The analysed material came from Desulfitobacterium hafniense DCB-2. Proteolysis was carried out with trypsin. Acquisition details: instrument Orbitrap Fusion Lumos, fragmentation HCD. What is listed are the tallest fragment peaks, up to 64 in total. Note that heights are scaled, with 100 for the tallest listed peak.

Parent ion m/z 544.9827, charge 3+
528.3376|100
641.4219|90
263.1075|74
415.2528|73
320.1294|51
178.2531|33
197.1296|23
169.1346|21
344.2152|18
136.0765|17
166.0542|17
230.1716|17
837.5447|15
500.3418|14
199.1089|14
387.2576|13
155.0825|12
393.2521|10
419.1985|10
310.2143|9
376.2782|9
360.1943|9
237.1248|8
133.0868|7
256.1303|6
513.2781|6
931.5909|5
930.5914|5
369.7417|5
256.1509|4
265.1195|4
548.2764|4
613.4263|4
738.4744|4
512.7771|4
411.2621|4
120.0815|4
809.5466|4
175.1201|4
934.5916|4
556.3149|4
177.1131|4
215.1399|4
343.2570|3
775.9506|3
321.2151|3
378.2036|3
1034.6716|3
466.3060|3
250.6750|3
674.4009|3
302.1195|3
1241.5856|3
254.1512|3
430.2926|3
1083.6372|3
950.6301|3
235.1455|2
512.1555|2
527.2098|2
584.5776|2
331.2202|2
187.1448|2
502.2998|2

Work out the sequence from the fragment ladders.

With a charge of 3+, the precursor at m/z 544.9827 amounts to 1631.926 Da as a neutral molecule.

y series, C-terminal end first, starting from the mass of water plus a proton (19.018):
y1 166.0542: +147.0364 = M(+15.99)
y2 263.1075: +97.0533 = P
y3 320.1294: +57.0219 = G
y4 419.1985: +99.0691 = V
Final y -> MH+: 1213.74 = a gap, left open

b ladder, starting at 1.007 for a proton, read from the N-terminus:
b1 344.2152: +343.2079 = N with the terminal +229.16
b2 415.2528: +71.0376 = A
b3 528.3376: +113.0848 = L/I
b4 641.4219: +113.0843 = L/I
b5 738.4744: +97.0525 = P
b6 837.5447: +99.0703 = V
b7 950.6301: +113.0854 = L/I

b 950.6301 plus y 419.1985 differs from the neutral mass plus two protons by 264.11 = a gap that fits T + Y (order open)

Putting the steps together: (tmt)-NALLPVL[gap 264.11]VGPM(ox). This is not a full sequence. Any L could be I.

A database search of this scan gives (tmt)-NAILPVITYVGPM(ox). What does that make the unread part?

- TY: calculated 264.111, observed 264.11
Its calculated mass is 1631.916 Da, and the precursor gives 1631.926.

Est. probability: 98%
Labelled peaks:
| m/z | ion |
|---|---|
| 136.0765 | imm. Y |
| 155.0825 | int GP |
| 166.0542 | y1 |
| 169.1346 | int PV-CO |
| 187.1448 | int IT-CO |
| 197.1296 | int PV |
| 199.1089 | y2-CH4SO |
| 215.1399 | int IT |
| 230.1716 | intact tag |
| 237.1248 | int TY-CO |
| 254.1512 | int VGP |
| 256.1303 | y3-CH4SO |
| 263.1075 | y2 |
| 265.1195 | int TY |
| 302.1195 | y3-H2O |
| 310.2143 | int LPV |
| 320.1294 | y3 |
| 344.2152 | b1 |
| 360.1943 | int ITY-H2O |
| 378.2036 | int ITY |
| 387.2576 | a2 |
| 411.2621 | int PVIT |
| 415.2528 | b2 |
| 419.1985 | y4 |
| 500.3418 | a3 |
| 528.3376 | b3 |
| 613.4263 | a4 |
| 641.4219 | b4 |
| 738.4744 | b5 |
| 809.5466 | a6 |
| 837.5447 | b6 |
| 950.6301 | b7 |